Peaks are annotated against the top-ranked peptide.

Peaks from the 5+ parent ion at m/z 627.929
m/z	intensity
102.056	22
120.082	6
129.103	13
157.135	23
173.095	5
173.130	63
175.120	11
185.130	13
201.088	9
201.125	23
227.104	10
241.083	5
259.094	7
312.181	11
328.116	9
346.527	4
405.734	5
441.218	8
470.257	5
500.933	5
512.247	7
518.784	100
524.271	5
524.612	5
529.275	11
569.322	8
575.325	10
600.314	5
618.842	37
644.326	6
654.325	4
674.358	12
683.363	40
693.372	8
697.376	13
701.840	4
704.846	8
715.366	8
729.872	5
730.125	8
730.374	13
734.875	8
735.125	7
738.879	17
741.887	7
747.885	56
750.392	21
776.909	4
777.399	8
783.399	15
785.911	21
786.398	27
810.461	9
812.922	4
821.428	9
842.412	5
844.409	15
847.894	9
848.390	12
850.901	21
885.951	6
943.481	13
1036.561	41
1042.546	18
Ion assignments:
E immonium 102.056
internal-AE-CO 173.095
a2 173.130
y1 175.120
internal-AE 201.088
b2 201.125
internal-PE 227.104
internal-EE-H2O 241.083
internal-EE 259.094
y2 312.181
y6++ 405.734
y3 441.218
y7++ 470.257
y8++ 518.784
b15+++ 524.271
y4 569.322
y9++ 575.325
y10++ 618.842
b6 644.326
y11-H2O++ 674.358
y11++ 683.363
b13++ 693.372
y5 697.376
b7 715.366
y12-H2O++ 738.879
b14-NH3++ 741.887
y12++ 747.885
b14++ 750.392
b15-H2O++ 776.909
b15-NH3++ 777.399
y13++ 783.399
b15++ 785.911
y6 810.461
b16-NH3++ 812.922
b16++ 821.428
b8 844.409
b17++ 885.951
b9 943.481
y8 1036.561
b10 1042.546
Peptide call: SLEDKAAEVVKNTNAAEESLPEIQKEHR
Confidence in the match: very high
Runners-up: -
Modifications: none
Bond coverage: 21 of 27
Taxon: Homo sapiens
Neutral mass: 3134.609 Da
Residues the ladder does not order: S1-L2, E3-A6, K11-T13

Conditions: Organism of origin: Homo sapiens. The sample: extract: whole proteome; method: triplex SILAC (light/medium/heavy), basic reversed-phase fractionation, Q Exactive; silac mix: light DMSO, medium lenalidomide 1 uM, heavy lenalidomide 10 uM; fraction: 23. Proteins were proteolysed with trypsin. Tandem mass spectra were obtained by HCD.